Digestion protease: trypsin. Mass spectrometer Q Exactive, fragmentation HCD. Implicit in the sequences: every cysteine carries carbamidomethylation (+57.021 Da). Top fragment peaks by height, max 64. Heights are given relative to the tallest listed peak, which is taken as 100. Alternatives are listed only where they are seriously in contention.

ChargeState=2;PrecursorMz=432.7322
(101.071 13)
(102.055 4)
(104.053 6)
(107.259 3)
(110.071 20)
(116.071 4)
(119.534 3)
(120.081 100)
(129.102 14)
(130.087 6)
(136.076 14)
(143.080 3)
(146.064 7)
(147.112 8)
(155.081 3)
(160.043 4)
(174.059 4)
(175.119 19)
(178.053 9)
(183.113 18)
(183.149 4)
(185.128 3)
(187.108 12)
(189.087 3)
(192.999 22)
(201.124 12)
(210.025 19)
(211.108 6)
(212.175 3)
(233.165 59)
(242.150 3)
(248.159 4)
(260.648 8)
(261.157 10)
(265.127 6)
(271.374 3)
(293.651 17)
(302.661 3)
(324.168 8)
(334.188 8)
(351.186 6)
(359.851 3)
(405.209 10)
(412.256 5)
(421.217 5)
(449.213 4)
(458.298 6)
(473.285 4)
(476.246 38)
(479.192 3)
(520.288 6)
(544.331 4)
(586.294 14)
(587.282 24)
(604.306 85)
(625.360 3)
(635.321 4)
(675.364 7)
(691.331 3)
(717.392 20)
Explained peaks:
175.119 → y1 +R
405.209 → y3 +TE
476.246 → y4 +A
604.306 → y5 +Q
302.661 → y5++
717.392 → y6 +L
261.157 → b2 +FL
586.294 → y5-H2O
587.282 → y5-NH3
293.651 → y5-H2O++
233.165 → a2
242.150 → internal LQ
101.071 → Q immonium
102.055 → E immonium
120.081 → F immonium
Best hit: FLQATER (75%)
Measured neutral mass: 863.450 Da